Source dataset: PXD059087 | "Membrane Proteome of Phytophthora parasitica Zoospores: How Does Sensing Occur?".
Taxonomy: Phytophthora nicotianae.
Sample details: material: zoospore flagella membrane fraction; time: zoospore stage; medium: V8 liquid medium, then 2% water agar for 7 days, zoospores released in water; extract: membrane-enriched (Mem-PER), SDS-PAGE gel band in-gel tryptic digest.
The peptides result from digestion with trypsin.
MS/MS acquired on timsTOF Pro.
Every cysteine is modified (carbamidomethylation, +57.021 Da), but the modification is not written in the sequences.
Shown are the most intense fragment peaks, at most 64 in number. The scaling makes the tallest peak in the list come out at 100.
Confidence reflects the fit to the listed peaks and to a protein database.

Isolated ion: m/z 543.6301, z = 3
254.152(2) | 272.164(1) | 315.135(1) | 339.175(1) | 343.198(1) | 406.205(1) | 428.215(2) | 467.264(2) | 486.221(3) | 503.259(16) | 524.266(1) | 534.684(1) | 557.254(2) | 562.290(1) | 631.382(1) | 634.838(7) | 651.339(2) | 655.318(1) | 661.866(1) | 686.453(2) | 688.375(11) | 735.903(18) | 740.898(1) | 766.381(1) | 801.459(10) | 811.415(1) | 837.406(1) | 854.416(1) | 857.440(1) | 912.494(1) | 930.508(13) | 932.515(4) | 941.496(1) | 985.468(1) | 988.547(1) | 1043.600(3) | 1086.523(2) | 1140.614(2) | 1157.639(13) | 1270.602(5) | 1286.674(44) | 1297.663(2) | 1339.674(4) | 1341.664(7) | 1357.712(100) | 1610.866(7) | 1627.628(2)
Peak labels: y4 (406.205); y5 +P (503.259); y7 +GK (688.375); y8 +L (801.459); y9 +E (930.508); y10 +I (1043.600); y11 +N (1157.639); y12 +E (1286.674); y13 +A (1357.712); y14++ +I (735.903); b3 +GTI (272.164); b4 +A (343.198); b9 (941.496); y9-H2O (912.494); y11-NH3 (1140.614); y12-H2O++ (634.838); b3-H2O (254.152); internal-IAEN (428.215); internal-ENIE (486.221)
ID: GTIAENIELGKPGSSR
Conf.: confident
Could also be: nothing close
Modified residues: none; Formula: C68H117N21O25; Precursor mass error: +9.5 ppm; Intensity explained: 81%; Precursor neutral mass: 1627.868 Da